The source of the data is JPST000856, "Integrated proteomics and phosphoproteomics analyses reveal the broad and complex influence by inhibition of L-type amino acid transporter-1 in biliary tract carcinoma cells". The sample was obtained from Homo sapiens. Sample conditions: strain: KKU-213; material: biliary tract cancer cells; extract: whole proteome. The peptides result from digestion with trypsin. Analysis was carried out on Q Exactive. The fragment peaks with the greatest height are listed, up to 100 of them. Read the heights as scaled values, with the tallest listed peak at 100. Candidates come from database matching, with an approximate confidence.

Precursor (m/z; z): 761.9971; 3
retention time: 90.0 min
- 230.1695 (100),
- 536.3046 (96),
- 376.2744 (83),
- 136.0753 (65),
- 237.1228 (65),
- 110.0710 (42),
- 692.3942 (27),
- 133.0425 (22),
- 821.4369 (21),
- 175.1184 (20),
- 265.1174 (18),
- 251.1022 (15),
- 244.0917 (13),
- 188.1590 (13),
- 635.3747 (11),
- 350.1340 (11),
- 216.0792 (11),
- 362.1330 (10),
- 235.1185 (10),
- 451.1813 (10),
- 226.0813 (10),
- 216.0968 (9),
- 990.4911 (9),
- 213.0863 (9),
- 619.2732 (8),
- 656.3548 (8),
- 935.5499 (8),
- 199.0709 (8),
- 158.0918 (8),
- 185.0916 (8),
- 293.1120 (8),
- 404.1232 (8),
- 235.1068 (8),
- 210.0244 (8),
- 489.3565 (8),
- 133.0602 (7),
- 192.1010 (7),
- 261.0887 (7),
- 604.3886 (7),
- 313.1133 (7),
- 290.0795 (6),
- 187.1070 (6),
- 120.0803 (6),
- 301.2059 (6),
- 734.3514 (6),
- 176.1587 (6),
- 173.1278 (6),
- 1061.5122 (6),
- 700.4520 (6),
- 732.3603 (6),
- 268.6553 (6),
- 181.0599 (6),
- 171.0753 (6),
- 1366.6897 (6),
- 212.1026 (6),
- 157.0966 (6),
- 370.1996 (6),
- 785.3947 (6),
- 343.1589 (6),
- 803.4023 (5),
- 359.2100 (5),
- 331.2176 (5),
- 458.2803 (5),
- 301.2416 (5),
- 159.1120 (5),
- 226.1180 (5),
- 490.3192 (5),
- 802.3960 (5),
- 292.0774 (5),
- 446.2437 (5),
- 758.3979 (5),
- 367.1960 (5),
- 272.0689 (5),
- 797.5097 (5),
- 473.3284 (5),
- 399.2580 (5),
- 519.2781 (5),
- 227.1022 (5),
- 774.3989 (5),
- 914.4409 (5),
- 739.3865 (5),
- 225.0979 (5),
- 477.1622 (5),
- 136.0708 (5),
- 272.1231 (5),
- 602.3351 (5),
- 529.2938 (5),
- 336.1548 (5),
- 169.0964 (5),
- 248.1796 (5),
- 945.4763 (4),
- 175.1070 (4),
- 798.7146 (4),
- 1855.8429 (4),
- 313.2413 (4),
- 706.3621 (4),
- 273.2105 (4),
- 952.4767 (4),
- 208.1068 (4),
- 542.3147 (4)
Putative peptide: TYADYESVNEC(+57.02)MEGVC(+57.02)K(+229.16) (0.99)
Modified residues: carbamidomethylation on C11, carbamidomethylation on C16 and a TMT 6/10/11-plex tag on K17
Elemental formula: C92[13C]4H147N22[15N]O35S3
Precursor error: -0.1 ppm
Intensity explained: 49%
Backbone bonds with an ion: 9 of 16
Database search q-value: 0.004
From protein: Enhancer of rudimentary homolog (ERH, P84090)
Location: 18-34
Measured neutral mass: 2282.969 Da
Explained peaks:
133.04: Imm-C(cam)
136.08: Imm-Y
230.17: intact tag
237.12: a2
265.12: b2
268.66: y2^2
336.15: b3
343.16: int(VNE)
350.13: int(YAD)
376.27: y1
404.12: int(NEC(+57.02))
451.18: b4
519.28: y2-NH3
536.30: y2
635.37: y3
692.39: y4
821.44: y5
952.48: y6